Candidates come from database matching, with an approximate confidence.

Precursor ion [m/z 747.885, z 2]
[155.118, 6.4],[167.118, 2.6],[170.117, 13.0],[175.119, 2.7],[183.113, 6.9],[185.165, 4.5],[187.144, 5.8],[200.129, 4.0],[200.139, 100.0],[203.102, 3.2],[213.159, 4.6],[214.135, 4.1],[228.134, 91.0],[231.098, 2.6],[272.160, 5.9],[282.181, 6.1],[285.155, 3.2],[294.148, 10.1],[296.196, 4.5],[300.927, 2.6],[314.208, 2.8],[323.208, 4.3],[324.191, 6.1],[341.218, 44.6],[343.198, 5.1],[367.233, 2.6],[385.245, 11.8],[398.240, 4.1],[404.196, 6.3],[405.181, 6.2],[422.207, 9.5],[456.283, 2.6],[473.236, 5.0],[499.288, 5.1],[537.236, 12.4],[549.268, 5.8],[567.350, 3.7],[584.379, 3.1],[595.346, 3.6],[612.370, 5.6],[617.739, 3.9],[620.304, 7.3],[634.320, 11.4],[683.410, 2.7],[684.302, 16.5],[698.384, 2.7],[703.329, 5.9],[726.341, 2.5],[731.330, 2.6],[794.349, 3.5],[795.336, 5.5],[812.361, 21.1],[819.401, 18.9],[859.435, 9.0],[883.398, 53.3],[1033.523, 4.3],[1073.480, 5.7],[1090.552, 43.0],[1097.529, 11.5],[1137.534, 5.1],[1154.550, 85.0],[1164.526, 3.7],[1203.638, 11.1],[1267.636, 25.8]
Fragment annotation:
m/z 200.139: a2
m/z 228.134: b2
m/z 272.160: int(GK(+86.04))
m/z 294.148: y2
m/z 323.208: b3-H2O
m/z 324.191: b3-NH3
m/z 341.218: b3
m/z 343.198: int(GK(+86.04)A)
m/z 385.245: int(IGK(+86.04))
m/z 398.240: b4
m/z 404.196: y3-H2O
m/z 405.181: y3-NH3
m/z 422.207: y3
m/z 456.283: int(IGK(+86.04)A)
m/z 473.236: y4-CH4SO
m/z 537.236: y4
m/z 549.268: y8 2+
m/z 584.379: a5
m/z 595.346: b5-NH3
m/z 612.370: b5
m/z 620.304: y5-CH4SO
m/z 634.320: y10 2+
m/z 683.410: b6
m/z 684.302: y5
m/z 794.349: y6-H2O
m/z 795.336: y6-NH3
m/z 812.361: y6
m/z 819.401: y7-CH4SO
m/z 883.398: y7
m/z 1090.552: y9-CH4SO
m/z 1097.529: y8
m/z 1137.534: y9-NH3
m/z 1154.550: y9
m/z 1203.638: y10-CH4SO
m/z 1267.636: y10
Putative peptide: NLIGK(+86.04)AQFDQM(+15.99)K
Confidence: probable
Calculated mass: 1493.7548 Da; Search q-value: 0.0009

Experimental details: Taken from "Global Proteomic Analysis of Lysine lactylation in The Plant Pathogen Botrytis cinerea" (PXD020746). The sample: organism: Botrytis cinerea; strain: B05.10; material: mycelium; genotype: wild type; medium: YEPD; extract: anti-lactyllysine enriched tryptic peptides. Cleaved with trypsin. Run on Q Exactive HF, fragmented with HCD.